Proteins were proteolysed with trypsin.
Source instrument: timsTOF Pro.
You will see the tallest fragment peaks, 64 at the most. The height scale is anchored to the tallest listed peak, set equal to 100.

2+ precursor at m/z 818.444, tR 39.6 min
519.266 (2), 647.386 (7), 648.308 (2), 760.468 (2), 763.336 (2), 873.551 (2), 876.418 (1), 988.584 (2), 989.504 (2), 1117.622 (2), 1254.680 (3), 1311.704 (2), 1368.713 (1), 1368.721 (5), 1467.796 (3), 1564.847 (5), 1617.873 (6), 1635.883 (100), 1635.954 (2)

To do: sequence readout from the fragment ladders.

For the precursor at m/z 818.444 in charge state 2+, the neutral mass is 1634.873 Da.

Stepping through the y ions from the C-terminus, beginning from water plus a proton (19.018):
y(n) 647.386: +628.368 = a gap (residues unknown)
y(n) 760.468: +113.082 = L/I
y(n) 873.551: +113.083 = L/I
y(n) 988.584: +115.033 = D
y(n) 1117.622: +129.038 = E
y(n) 1254.680: +137.058 = H
y(n) 1311.704: +57.024 = G
y(n) 1368.721: +57.017 = G
y(n) 1467.796: +99.075 = V
y(n) 1564.847: +97.051 = P
Taking the last y ion from MH+ leaves 71.03 = A

b series, N-terminal residue first, counted from a proton (1.007):
b(n) 519.266: +518.259 = a gap (residues unknown)
b(n) 648.308: +129.042 = E
b(n) 763.336: +115.028 = D
b(n) 876.418: +113.082 = L/I
b(n) 989.504: +113.086 = L/I
End of the b ladder to MH+ - H2O: 628.37 = a gap (residues unknown)

That gives APVGGHEDLL[628.368]; these steps do not settle the rest. L = Leu or Ile.

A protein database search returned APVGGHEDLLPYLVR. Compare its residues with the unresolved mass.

- PYLVR: calculated 628.370, observed 628.368
Calculated mass 1634.878 Da; observed 1634.873 Da.

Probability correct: 0.99
Labelled peaks:
y5	647.386
y6	760.468
y7	873.551
y8	988.584
y9	1117.622
y10	1254.680
y11	1311.704
y12	1368.721
y13	1467.796
y14	1564.847
b6	519.266
b7	648.308
b8	763.336
b9	876.418
b10	989.504
parent	1635.883